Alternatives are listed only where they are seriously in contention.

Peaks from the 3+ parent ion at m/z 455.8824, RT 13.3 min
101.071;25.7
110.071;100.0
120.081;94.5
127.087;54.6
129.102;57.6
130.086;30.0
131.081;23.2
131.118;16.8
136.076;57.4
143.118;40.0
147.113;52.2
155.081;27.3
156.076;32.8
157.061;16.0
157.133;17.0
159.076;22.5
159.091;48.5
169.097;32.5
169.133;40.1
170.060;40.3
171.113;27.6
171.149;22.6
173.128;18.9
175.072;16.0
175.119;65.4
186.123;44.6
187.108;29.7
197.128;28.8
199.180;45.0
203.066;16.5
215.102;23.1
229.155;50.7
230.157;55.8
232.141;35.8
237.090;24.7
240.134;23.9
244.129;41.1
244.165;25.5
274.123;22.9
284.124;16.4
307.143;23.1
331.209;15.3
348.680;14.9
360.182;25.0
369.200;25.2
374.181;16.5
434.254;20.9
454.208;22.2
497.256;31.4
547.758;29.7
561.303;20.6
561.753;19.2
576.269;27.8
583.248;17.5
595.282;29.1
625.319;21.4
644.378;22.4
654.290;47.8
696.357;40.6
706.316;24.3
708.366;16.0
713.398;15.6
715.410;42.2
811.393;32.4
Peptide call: VDGPGEWQQGHR
Confidence in the match: high
Chemical formula: C58H84N20O19
Theoretical neutral mass: 1364.6222 Da
Mass error: +2.3 ppm
Intensity explained: 25%
Bond coverage: 7 of 11
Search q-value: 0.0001
Observed mass: 1364.625 Da
Stretches of unproven order: V1-D2, P4-E6, G10-H11
Fragment assignments:
ion	m/z
immonium Q	101.071
immonium H	110.071
immonium W	159.091
y1	175.119
a2	187.108
b2	215.102
a3	244.129
internal PGE	284.124
y3	369.200
y4	497.256
y9++	547.758
y10++	576.269
y5	625.319
y6	811.393

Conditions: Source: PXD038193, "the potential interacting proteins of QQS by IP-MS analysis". This sample is of Arabidopsis thaliana origin. Anthers at flower stages 12-15 were collected; proteins were immunoprecipitated via the FLAG or GFP tag and analysed by LC-MS/MS on an LTQ instrument. Sample details: material: anthers; time: flower stage 12-15; genotype: wild type; extract: anti-FLAG immunoprecipitation. Enzymatic digestion was performed using trypsin. Note that the data were acquired on LTQ with HCD fragmentation.